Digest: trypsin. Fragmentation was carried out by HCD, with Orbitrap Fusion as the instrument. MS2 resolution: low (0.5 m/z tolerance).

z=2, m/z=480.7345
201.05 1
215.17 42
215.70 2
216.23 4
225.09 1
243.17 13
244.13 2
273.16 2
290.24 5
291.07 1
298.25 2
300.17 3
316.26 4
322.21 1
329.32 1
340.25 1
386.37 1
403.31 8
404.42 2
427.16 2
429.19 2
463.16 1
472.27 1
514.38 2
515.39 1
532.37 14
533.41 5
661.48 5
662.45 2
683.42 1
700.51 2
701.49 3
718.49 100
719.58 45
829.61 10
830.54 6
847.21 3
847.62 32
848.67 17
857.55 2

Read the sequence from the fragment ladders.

The precursor at m/z 480.7345, charge 2+, has a neutral mass of 959.454 Da.

y series, C-terminal residue first, counted from water plus a proton (19.018):
y2 290.24: +271.22 = possibly D + R (order not shown)
y3 403.31: +113.07 = L/I
y4 532.37: +129.06 = E
y5 661.48: +129.11 = E
y6 718.49: +57.01 = G
y7 847.62: +129.13 = E
Gap between the last y ion and the whole peptide (MH+): 112.84 = L/I

b ions read from the N-terminal end; the starting point is a proton (1.007):
b2 243.17: +242.16 = possibly E + L/I, or K/Q + N (order not shown)
b3 300.17: +57.00 = G

The steps fix LEGEEL<gap 271.22>, where a mass stands for residues that they leave open. Mass does not tell L from I, so L stands for either.

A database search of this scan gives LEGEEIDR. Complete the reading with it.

DR weighs 271.128, for the gap of 271.22.
The peptide's calculated mass is 959.456 Da.

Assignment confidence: firm, 99%
Interpreted peaks: 290.24 = y2; 403.31 = y3; 532.37 = y4; 661.48 = y5; 718.49 = y6; 847.62 = y7; 243.17 = b2; 300.17 = b3; 514.38 = y4-H2O; 701.49 = y6-NH3; 829.61 = y7-H2O; 215.17 = a2; 404.42 = y3 M+1; 533.41 = y4 M+1; 662.45 = y5 M+1; 719.58 = y6 M+1; 848.67 = y7 M+1